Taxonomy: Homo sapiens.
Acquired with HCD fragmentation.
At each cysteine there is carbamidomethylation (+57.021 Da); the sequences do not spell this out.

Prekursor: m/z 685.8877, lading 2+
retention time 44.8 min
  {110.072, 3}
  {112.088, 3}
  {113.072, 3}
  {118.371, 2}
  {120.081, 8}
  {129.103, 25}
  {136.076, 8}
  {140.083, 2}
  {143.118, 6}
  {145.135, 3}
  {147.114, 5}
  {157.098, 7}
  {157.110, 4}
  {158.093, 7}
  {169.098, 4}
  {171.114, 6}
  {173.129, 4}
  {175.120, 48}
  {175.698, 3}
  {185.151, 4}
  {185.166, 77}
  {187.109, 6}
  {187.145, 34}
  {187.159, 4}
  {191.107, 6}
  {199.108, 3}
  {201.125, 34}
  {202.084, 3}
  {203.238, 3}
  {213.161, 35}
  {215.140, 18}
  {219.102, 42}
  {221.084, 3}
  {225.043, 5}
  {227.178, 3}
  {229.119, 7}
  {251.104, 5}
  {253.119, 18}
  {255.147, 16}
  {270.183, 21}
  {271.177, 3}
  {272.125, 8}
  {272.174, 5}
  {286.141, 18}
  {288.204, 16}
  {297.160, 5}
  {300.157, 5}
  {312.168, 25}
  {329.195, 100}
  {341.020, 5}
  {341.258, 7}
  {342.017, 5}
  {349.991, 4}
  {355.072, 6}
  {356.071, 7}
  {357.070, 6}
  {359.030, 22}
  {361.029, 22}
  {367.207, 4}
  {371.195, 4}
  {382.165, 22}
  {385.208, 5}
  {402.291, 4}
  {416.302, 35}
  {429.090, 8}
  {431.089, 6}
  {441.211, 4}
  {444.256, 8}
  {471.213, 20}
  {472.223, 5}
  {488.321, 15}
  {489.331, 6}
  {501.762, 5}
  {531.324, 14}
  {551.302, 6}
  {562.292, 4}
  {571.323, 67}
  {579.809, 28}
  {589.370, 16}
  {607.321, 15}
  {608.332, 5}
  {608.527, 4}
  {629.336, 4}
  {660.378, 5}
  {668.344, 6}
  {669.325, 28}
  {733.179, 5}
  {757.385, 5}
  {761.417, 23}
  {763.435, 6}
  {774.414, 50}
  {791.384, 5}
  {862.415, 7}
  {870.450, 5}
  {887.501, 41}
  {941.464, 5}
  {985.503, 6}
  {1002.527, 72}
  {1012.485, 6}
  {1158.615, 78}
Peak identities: y1 +R (175.120) | y2 +L (288.204) | y3 +K (416.302) | y4 +D (531.324) | y5 +E (660.378) | y6 +N (774.414) | y7 +I (887.501) | y7 2+ (444.256) | y8 +D (1002.527) | y8 2+ (501.762) | y9 2+ +V (551.302) | y10 +G (1158.615) | y10 2+ (579.809) | b2 +LV (213.161) | b3 +G (270.183) | y1-H2O (157.110) | y1-NH3 (158.093) | y2-NH3 (271.177) | y6-NH3 (757.385) | y8-NH3 (985.503) | a2 (185.166) | GVD internal (272.125) | VGVD internal (371.195) | GVDI internal (385.208) | imm(R-NH3) (112.088)
Proposed sequence: LVGVDINEDKLR (99%)
Mods: none; Molecular formula: C59H103N17O20; Matched intensity: 41%; Cleavages seen: 10 of 11; Species: Homo sapiens; Precursor neutral mass: 1369.761 Da; Order not fixed by the main ion series: L1-V2